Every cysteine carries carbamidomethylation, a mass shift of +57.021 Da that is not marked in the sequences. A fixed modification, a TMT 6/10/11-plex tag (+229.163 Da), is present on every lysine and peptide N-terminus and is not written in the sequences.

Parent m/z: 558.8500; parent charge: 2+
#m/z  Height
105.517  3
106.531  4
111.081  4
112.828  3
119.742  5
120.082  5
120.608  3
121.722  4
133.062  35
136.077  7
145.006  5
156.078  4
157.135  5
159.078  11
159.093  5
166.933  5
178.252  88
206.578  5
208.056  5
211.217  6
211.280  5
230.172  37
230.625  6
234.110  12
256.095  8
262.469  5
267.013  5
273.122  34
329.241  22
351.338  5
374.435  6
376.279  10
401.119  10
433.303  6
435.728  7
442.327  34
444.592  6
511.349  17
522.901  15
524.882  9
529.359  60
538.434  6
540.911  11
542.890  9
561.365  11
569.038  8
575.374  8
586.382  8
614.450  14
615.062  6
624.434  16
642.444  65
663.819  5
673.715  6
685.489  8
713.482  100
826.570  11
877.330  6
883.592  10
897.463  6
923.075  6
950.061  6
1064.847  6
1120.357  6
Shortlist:
#1 VLSLALGTN	99%
Monoisotopic mass: 1115.6753 Da
Precursor error: +9.1 ppm
Explained intensity: 56%
Backbone bonds with an ion: 8 of 8
Precursor neutral mass: 1115.685 Da
Peptide ends: one end was not made by the enzyme
Explained peaks: 133.062 [y1], 159.078 [internal GT], 230.172 [tag ion], 234.110 [y2], 273.122 [y3-H2O], 329.241 [b1], 442.327 [b2], 511.349 [b3-H2O], 529.359 [b3], 614.450 [a4], 624.434 [b4-H2O], 642.444 [b4], 685.489 [a5], 713.482 [b5], 826.570 [b6], 883.592 [b7]

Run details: Organism: Desulfitobacterium hafniense DCB-2. Recorded for this sample: strain: DCB-2; material: cells; extract: OFF-Gel peptide fraction; fraction: 04. Proteins were digested with trypsin. Acquisition details: instrument Orbitrap Fusion Lumos, fragmentation HCD.